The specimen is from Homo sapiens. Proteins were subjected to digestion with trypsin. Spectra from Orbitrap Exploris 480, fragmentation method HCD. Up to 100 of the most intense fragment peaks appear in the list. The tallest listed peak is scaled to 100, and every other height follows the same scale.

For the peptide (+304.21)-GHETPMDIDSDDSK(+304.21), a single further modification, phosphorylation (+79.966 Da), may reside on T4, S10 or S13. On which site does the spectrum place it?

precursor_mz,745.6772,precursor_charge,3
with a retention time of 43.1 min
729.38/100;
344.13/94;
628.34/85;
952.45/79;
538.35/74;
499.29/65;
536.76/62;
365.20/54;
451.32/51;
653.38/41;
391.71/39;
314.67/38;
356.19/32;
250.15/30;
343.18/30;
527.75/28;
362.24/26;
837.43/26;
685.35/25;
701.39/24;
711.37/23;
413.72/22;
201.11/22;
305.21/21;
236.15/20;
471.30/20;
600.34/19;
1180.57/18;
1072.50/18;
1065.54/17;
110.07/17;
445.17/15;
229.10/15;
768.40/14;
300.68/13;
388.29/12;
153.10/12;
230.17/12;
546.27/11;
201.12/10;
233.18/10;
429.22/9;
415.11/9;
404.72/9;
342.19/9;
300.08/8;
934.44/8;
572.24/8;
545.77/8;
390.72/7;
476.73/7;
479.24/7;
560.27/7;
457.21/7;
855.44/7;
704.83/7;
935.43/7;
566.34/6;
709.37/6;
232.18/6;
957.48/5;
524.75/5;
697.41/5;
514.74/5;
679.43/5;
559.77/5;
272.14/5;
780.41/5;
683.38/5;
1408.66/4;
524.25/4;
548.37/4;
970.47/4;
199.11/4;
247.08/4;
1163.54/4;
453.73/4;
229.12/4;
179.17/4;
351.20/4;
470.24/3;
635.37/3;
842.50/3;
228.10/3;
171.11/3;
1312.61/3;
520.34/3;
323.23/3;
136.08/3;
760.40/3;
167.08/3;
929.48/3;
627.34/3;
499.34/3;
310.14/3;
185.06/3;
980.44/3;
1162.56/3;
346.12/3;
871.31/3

S10 fits y2 at 538.35, y3 at 653.38 and y4 at 768.40; the alternative, S13, fails to. When tested against b4++ at 365.20, b7++ at 536.76 and b4 at 729.38, the placement at S10 holds and the placement at T4 does not. The modification sits at S10, so the peptide is (+304.21)-GHETPMDIDS(+79.97)DDSK(+304.21).

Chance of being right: 99%
Annotation: H immonium 110.07, int TP-CO 171.11, int TP 199.11, int PM-CO 201.11, int DI-CO 201.12, int PM 229.10, int DI 229.12, int MD 247.08, b2++ 250.15, whole tag 305.21, b3++ 314.67, int PMD 344.13, b4-H2O++ 356.19, b1 362.24, b4++ 365.20, b5-H2O++ 404.72, b5++ 413.72, int TPMD 445.17, y1 451.32, int PMDI 457.21, b6-H2O++ 470.24, a2 471.30, y6-H3PO4++ 476.73, b6++ 479.24, b2 499.29, y2-H2O 520.34, b7-H2O++ 527.75, b7++ 536.76, y2 538.35, int PMDID 572.24, a3 600.34, b3 628.34, y3-H2O 635.37, y3 653.38, a4 701.39, y10-H3PO4++ 704.83, b4-H2O 711.37, b4 729.38, y4 768.40, y5-H3PO4 837.43, a6 929.48, y6-H3PO4 952.45, b6 957.48, y7-H3PO4 1065.54, b7 1072.50, y8-H3PO4 1180.57, y10-H3PO4 1408.66